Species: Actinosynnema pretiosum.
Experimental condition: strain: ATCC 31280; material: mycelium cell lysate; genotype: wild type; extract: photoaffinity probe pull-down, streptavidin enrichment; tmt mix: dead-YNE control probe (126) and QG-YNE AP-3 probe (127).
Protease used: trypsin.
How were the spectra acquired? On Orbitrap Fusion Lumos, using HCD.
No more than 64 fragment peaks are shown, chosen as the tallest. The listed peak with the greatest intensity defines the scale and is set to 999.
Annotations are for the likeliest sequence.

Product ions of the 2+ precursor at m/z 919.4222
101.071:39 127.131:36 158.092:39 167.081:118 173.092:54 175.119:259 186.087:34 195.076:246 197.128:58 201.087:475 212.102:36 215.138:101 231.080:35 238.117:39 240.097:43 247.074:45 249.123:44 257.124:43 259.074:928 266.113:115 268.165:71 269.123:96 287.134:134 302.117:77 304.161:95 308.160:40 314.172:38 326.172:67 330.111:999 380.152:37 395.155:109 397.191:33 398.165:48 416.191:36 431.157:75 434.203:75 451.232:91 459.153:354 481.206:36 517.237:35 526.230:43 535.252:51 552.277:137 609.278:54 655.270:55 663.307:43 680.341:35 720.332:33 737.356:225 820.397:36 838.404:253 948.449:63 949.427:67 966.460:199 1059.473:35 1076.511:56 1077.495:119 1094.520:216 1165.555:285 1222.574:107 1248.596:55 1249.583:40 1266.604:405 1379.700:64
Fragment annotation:
175.119  y1 +R
304.161  y2 +E
451.232  y3 +F
552.277  y4 +T
680.341  y5 +Q
737.356  y6 +G
838.404  y7 +T
966.460  y8 +Q
1094.520  y9 +Q
1165.555  y10 +A
1266.604  y11 +T
1379.700  y12 +I
259.074  b2 +[-17.0265]-QM[+15.9949]
330.111  b3 +A
459.153  b4 +E
158.092  y1-NH3
287.134  y2-NH3
434.203  y3-NH3
535.252  y4-NH3
663.307  y5-NH3
720.332  y6-NH3
820.397  y7-H2O
948.449  y8-H2O
949.427  y8-NH3
1076.511  y9-H2O
1077.495  y9-NH3
1248.596  y11-H2O
1249.583  y11-NH3
195.076  b2-CH4SO
266.113  b3-CH4SO
395.155  b4-CH4SO
655.270  b6-H2O
1222.574  b12-CH4SO
231.080  a2
302.117  a3
431.157  a4
173.092  int. TA
186.087  int. GQ
197.128  int. IT-H2O
201.087  int. AE
215.138  int. IT
249.123  int. TF
257.124  int. QQ
314.172  int. AEI
101.071  Imm-Q
Putative peptide: [-17.0265]-QM[+15.9949]AEITAQQTGQTFER
Probability: 0.99
Mods: cyclisation to pyroglutamate on the N-terminus and oxidation on M2
Calculated mass: 1836.8312 Da
Cleavages seen: 14 of 15
Protein's organism: Actinosynnema pretiosum